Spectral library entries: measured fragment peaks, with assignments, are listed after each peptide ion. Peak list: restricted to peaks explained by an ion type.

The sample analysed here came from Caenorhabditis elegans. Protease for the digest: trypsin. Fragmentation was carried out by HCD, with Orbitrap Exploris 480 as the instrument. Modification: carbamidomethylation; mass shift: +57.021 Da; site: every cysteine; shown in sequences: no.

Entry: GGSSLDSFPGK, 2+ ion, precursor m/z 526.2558
120.080=13 <imm F>
129.102=12 <y1-H2O>
130.086=6 <y1-NH3>
147.076=6 <int(SS-CO)>
147.112=12 <y1>
157.060=10 <int(SS-H2O)>
173.128=9 <int(SL-CO)>
174.085=6 <a3>
175.071=6 <int(SS)>
184.071=7 <b3-H2O>
201.122=10 <int(SL)>
202.082=10 <b3>
204.133=16 <y2>
229.117=5 <int(LD)>
271.102=13 <b4-H2O>
283.174=6 <y3-H2O>
301.185=100 <y3>
448.254=10 <y4>
460.228=5 <y9-H2O^2+>
488.738=4 <y10-H2O^2+>
535.285=19 <y5>
650.311=56 <y6>
763.394=28 <y7>
850.427=17 <y8>
937.462=4 <y9>
ID confidence: near certain

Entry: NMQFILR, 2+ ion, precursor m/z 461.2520
120.081=21 <imm F>
158.092=15 <y1-NH3>
175.118=32 <y1>
218.096=46 <a2>
229.063=14 <b2-NH3>
288.202=12 <y2>
401.286=23 <y3>
548.352=74 <y4>
659.387=11 <y5-NH3>
676.411=100 <y5>
ID confidence: near certain

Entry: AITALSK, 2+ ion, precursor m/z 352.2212
129.101=8 <y1-H2O>
130.085=2 <y1-NH3>
145.097=4 <int(TA-CO)>
147.112=8 <y1>
157.133=100 <a2>
173.091=12 <int(TA)>
185.127=16 <b2>
201.122=4 <y4-NH3^2+>
216.133=6 <y2-H2O>
234.144=29 <y2>
268.164=3 <b3-H2O>
286.175=8 <b3>
307.695=2 <y6-H2O^2+>
343.213=5 <p-H2O^2+>
347.226=14 <y3>
373.207=4 <int(TALS)>
418.264=11 <y4>
501.303=5 <y5-H2O>
519.311=64 <y5>
614.387=2 <y6-H2O>
632.396=3 <y6>
ID confidence: near certain

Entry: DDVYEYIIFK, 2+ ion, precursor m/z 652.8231
129.102=22 <y1-H2O>
136.075=49 <imm Y>
147.112=47 <y1>
203.065=33 <a2>
231.060=95 <b2>
293.112=33 <int(YE)>
294.181=64 <y2>
330.129=46 <b3>
407.264=45 <y3>
456.174=46 <int(YEY)>
569.257=24 <int(YEYI)>
683.410=54 <y5>
812.445=68 <y6>
975.517=100 <y7>
ID confidence: near certain